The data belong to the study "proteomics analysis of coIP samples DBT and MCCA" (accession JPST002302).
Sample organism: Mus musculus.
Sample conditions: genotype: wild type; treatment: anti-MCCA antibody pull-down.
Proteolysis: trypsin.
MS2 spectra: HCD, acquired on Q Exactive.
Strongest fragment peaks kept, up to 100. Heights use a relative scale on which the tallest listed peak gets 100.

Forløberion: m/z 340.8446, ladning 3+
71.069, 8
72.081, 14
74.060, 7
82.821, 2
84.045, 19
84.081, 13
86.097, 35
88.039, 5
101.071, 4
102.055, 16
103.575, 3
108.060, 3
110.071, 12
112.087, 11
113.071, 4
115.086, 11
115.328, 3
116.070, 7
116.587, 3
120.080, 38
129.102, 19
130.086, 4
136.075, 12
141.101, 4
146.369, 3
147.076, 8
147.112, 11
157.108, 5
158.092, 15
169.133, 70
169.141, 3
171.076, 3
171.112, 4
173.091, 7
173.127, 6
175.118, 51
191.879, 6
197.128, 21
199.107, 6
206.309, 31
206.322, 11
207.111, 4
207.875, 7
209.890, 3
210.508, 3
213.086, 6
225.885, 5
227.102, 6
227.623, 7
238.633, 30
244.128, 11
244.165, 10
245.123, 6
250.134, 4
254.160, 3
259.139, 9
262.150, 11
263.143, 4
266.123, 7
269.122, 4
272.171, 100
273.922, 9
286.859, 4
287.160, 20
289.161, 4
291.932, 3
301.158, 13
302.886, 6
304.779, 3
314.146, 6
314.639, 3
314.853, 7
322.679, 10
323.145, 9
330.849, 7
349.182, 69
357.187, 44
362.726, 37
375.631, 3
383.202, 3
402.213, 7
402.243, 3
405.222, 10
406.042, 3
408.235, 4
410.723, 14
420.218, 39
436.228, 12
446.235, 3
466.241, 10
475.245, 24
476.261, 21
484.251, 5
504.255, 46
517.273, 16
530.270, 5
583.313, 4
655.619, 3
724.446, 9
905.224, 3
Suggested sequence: AERFPASSR
Assignment confidence: confident, 99%
Runners-up: -
Formula: C43H69N15O14
Explained intensity: 39%
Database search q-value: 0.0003
Neutral mass: 1019.512 Da
Order not shown by the fragments: none
Peak identities:
- 84.045: E-H2O immonium
- 102.055: E immonium
- 112.087: R-NH3 immonium
- 120.080: F immonium
- 157.108: y1-H2O
- 158.092: y1-NH3
- 173.091: a2
- 175.118: y1
- 245.123: y2-NH3
- 250.134: y5-H2O²⁺
- 259.139: y5²⁺
- 262.150: y2
- 301.158: b5²⁺
- 349.182: y3
- 357.187: b3
- 410.723: y7²⁺
- 420.218: y4
- 466.241: y8-H2O²⁺
- 475.245: y8²⁺
- 476.261: a4
- 504.255: b4
- 517.273: y5
- 530.270: internal ERFP